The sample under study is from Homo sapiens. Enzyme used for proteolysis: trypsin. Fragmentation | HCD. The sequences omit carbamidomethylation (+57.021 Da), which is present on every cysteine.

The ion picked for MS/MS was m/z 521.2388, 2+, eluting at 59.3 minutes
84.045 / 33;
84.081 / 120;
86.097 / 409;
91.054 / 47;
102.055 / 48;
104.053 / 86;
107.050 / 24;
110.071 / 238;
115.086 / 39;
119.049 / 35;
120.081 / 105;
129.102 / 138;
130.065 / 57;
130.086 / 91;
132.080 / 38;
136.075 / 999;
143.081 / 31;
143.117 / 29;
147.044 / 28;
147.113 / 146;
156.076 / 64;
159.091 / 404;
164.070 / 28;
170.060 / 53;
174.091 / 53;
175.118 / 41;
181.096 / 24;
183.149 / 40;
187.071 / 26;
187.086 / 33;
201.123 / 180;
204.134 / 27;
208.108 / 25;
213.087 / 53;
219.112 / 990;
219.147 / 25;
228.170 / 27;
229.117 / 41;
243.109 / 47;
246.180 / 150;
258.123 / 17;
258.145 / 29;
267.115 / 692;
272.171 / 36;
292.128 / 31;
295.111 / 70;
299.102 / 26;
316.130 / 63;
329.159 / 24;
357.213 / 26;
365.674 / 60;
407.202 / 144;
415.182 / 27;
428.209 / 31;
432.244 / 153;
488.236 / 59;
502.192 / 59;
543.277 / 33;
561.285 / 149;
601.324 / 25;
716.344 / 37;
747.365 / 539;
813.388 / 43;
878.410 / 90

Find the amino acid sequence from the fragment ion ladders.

The uncharged mass of the precursor at m/z 521.2388 (2+) is 1040.463 Da.

y ladder as read from the C-terminus, with water plus a proton (19.018) as the base:
y1 147.113: +128.095 = K
y2 246.180: +99.067 = V
y? 432.244: +186.064 = a gap that could be W, or A + D, or E + G
y? 561.285: +129.041 = E
y? 747.365: +186.080 = W
y? 878.410: +131.045 = M
Difference between MH+ and the last y ion: 163.06 = Y

That gives YMWE[186.064]VK; these steps do not settle the rest.

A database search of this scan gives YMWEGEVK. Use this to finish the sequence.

186.064 Da is GE, whose residues add up to 186.064.
The peptide's calculated mass is 1040.464 Da.

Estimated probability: 99%
Marked peaks: Imm-E-H2O at 84.045, Imm-K-NH3 at 84.081, Imm-E at 102.055, Imm-M at 104.053, y1-H2O at 129.102, y1-NH3 at 130.086, Imm-Y at 136.075, y1 at 147.113, Imm-W at 159.091, internal EG at 187.071, internal EV-CO at 201.123, y2-H2O at 228.170, internal EV at 229.117, y2 at 246.180, a2 at 267.115, b2 at 295.111, internal WE at 316.130, y3-H2O at 357.213, y6-NH3++ at 365.674, internal EGEV at 415.182, y4 at 432.244, internal WEGE at 502.192, y5-H2O at 543.277, y5 at 561.285, y6 at 747.365, y7 at 878.410